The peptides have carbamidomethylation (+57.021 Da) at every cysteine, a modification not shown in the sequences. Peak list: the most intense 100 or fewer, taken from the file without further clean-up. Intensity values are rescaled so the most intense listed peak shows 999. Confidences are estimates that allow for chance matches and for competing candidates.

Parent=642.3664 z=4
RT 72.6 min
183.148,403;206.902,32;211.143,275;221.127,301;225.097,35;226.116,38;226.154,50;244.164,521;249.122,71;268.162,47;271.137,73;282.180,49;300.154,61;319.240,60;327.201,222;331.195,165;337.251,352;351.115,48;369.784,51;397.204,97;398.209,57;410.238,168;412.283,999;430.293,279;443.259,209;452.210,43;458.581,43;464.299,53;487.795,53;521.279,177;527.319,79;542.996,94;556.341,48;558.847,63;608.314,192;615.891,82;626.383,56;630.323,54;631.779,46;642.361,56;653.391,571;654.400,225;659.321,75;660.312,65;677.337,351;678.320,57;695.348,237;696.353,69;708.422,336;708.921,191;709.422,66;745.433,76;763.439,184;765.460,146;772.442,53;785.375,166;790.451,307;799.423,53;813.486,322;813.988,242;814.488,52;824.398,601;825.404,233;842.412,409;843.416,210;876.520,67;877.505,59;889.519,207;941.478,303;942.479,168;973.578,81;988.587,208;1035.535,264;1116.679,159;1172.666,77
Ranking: {"[Carbamyl]-INLHSSFVPLGELKVVHPLAQPK": "99%"}
Chemical formula: C119H192N32O31
Theoretical neutral mass: 2565.4431 Da
Error: -2.6 ppm
Matched intensity: 65%
Bonds covered: 15 of 22
Protein: Pro-epidermal growth factor (EGF, P01133)
Organism: Homo sapiens
Stretches of unproven order: I1-N2, L3-H4, P9-L10, G11-L13, A20-Q21, P22-K23
Peak annotations: 824.398 (b7-H2O); 653.391 (y6); 244.164 (y2); 842.412 (b7); 183.148 (int(PL-CO)); 677.337 (b6-H2O); 708.422 (y13(2+)); 813.486 (y15(2+)); 790.451 (y7); 941.478 (b8); 211.143 (int(PL)); 813.988 (y15(2+)+i); 695.348 (b6); 825.404 (b7-H2O+i); 654.400 (y6+i); 327.201 (y6(2+)); 843.416 (b7+i); 443.259 (y4); 988.587 (y9); 889.519 (y8); 608.314 (b5); 708.921 (y13(2+)+i); 521.279 (b4); 942.479 (b8+i); 410.238 (int(PLAQ)); 1116.679 (y10); 397.204 (int(PLGE)); 271.137 (b2); 696.353 (b6+i); 709.422 (y13(2+)+2i); 558.847 (y10(2+)); 300.154 (int(LGE)); 678.320 (b6-NH3); 642.361 (precursor(4+)); 814.488 (y15(2+)+2i); 226.154 (y2-H2O); 282.180 (int(PLA)); 556.341 (y5); 268.162 (int(PLG)); 226.116 (int(QP)); 225.097 (int(HS))

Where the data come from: The sample analysed here came from Homo sapiens. Experimental condition: material: urine; method: MStern blot, Q Exactive, 75 min gradient, DDA. Peptides were produced with trypsin as the protease. Peptides were fragmented with HCD.